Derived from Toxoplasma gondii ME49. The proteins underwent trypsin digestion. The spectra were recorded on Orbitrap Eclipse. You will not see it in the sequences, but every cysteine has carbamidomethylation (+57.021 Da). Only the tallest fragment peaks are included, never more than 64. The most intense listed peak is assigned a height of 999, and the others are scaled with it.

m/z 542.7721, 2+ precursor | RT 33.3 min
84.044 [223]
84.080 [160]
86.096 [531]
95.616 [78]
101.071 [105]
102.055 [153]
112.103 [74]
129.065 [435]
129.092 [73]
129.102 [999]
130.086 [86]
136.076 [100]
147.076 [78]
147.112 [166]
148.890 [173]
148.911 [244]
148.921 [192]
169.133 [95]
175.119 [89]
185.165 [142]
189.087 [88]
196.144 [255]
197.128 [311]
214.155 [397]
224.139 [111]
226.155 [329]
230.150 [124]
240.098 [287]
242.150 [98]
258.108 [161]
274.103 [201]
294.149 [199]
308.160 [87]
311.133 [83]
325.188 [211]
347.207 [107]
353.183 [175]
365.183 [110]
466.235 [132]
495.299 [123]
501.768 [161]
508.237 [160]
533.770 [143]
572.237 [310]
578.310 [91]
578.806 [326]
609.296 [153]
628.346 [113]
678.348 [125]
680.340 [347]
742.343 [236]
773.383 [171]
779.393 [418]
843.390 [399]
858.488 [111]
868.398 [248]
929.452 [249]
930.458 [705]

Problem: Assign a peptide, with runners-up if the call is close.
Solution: QITGLYDM(ox)K (99%)

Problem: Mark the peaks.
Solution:
84.044  Q-NH3 immonium
84.080  K-NH3 immonium
86.096  L/I immonium
101.071  a1
129.102  y1-H2O
130.086  y1-NH3
136.076  Y immonium
147.112  y1
214.155  a2
224.139  b2-H2O
230.150  y2-CH4SO
242.150  b2
294.149  y2
325.188  b3-H2O
495.299  b5-H2O
508.237  y4-CH4SO
533.770  parent-H2O 2+
572.237  y4
678.348  y6-CH4SO
742.343  y6
773.383  b7-H2O
779.393  y7-CH4SO
843.390  y7
Likely interfering peptide: TDGMAFDTAR [z=2] - y1 175.119, b3 274.103, y5 609.296, y6 680.340, y8 868.398